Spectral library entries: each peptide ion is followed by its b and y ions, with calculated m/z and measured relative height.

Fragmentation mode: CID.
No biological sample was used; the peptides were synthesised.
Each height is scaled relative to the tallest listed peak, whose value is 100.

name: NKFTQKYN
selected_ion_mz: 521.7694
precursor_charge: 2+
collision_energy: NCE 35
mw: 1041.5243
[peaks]
243.145; 24% <b2>
246.134; 1% <b4^2+>
276.642; 1% <y4^2+>
296.124; 14% <y2>
327.166; 2% <y5^2+>
374.211; 3% <b6^2+>
390.214; 26% <b3>
400.701; 6% <y6^2+>
424.219; 12% <y3>
455.743; 55% <b7^2+>
464.748; 44% <y7^2+>
491.261; 17% <b4>
552.278; 8% <y4>
619.320; 8% <b5>
653.325; 53% <y5>
747.415; 19% <b6>
800.394; 100% <y6>
910.478; 10% <b7>
END

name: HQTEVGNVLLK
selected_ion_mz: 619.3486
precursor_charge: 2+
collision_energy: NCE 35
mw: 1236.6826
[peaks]
260.197; 5% <y2>
266.125; 20% <b2>
298.145; 2% <b5^2+>
367.172; 4% <b3>
373.281; 6% <y3>
433.212; 10% <b8^2+>
472.349; 4% <y4>
489.754; 2% <b9^2+>
496.215; 6% <b4>
550.819; 10% <y10^2+>
586.392; 2% <y5>
595.283; 8% <b5>
643.414; 19% <y6>
742.482; 15% <y7>
766.348; 5% <b7>
865.416; 14% <b8>
871.525; 17% <y8>
972.572; 100% <y9>
978.500; 19% <b9>
1091.584; 14% <b10>
1100.631; 19% <y10>
END

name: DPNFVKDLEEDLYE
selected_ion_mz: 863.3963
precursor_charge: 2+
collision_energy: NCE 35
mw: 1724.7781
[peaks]
311.124; 18% <y2>
327.130; 1% <b3>
424.208; 2% <y3>
474.198; 9% <b4>
539.235; 4% <y4>
573.267; 17% <b5>
594.283; 3% <b10^2+>
651.796; 36% <b11^2+>
668.277; 7% <y5>
700.335; 3% <y11^2+>
701.362; 5% <b6>
708.338; 56% <b12^2+>
757.357; 2% <y12^2+>
789.870; 100% <b13^2+>
797.320; 8% <y6>
805.883; 5% <y13^2+>
816.389; 4% <b7>
910.404; 2% <y7>
929.473; 15% <b8>
1025.431; 2% <y8>
1058.515; 15% <b9>
1153.526; 11% <y9>
1187.558; 17% <b10>
1252.594; 9% <y10>
1302.585; 16% <b11>
1399.663; 2% <y11>
1415.669; 57% <b12>
END

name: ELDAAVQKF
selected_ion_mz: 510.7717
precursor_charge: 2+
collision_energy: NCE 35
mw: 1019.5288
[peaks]
166.086; 31% <y1>
243.134; 8% <b2>
261.158; 1% <y4^2+>
294.181; 52% <y2>
358.161; 2% <b3>
389.708; 7% <y7^2+>
422.240; 100% <y3>
428.232; 44% <b8^2+>
429.198; 6% <b4>
446.250; 5% <y8^2+>
500.235; 11% <b5>
521.308; 68% <y4>
592.345; 37% <y5>
599.304; 12% <b6>
663.382; 14% <y6>
727.362; 20% <b7>
778.409; 29% <y7>
855.457; 31% <b8>
END

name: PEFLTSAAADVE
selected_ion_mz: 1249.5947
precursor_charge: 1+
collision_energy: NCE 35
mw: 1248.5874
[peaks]
374.171; 5% <b3>
487.255; 6% <b4>
588.303; 12% <b5>
662.299; 4% <y7>
675.335; 6% <b6>
746.372; 10% <b7>
763.347; 6% <y8>
817.409; 20% <b8>
876.431; 8% <y9>
888.446; 25% <b9>
1003.473; 92% <b10>
1023.499; 4% <y10>
1102.542; 100% <b11>
END

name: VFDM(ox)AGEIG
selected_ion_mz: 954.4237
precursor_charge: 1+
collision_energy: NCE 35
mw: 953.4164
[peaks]
509.206; 3% <b4>
580.244; 5% <b5>
593.260; 2% <y6>
637.265; 3% <b6>
708.287; 3% <y7>
766.308; 41% <b7>
879.392; 100% <b8>
END